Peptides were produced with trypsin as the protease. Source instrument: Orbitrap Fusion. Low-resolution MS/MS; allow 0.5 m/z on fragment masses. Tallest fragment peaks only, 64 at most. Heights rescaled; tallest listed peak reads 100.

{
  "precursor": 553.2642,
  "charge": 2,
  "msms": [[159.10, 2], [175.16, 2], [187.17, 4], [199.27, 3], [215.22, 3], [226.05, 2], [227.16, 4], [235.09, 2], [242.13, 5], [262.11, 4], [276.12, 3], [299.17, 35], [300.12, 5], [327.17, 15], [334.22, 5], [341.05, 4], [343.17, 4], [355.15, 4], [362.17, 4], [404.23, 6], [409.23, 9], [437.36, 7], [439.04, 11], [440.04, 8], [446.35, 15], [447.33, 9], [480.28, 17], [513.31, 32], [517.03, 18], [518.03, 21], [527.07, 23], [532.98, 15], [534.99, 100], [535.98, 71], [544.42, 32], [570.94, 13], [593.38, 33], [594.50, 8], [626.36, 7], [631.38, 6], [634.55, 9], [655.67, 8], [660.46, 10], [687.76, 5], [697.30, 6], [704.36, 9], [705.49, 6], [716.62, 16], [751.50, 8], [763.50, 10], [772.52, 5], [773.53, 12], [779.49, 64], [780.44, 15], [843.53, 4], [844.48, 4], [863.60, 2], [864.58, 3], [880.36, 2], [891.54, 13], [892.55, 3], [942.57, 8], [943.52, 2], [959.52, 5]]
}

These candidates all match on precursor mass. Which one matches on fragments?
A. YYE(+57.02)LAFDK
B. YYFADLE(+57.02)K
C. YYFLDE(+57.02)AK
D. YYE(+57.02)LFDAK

Answer: A
Matching b and y ions: 12 for A, 7 for B, 5 for C and 9 for D.

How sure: high
Ions assigned: y2 (262.11) | a2 (299.17) | b2 (327.17) | y3 (409.23) | y4 (480.28) | b3 (513.31) | prec-18^2 (544.42) | y5 (593.38) | y5 13C (594.50) | b4 (626.36) | b5 (697.30) | y6 (779.49) | y6 13C (780.44) | y7 (942.57) | y7 13C (943.52) | b7 (959.52)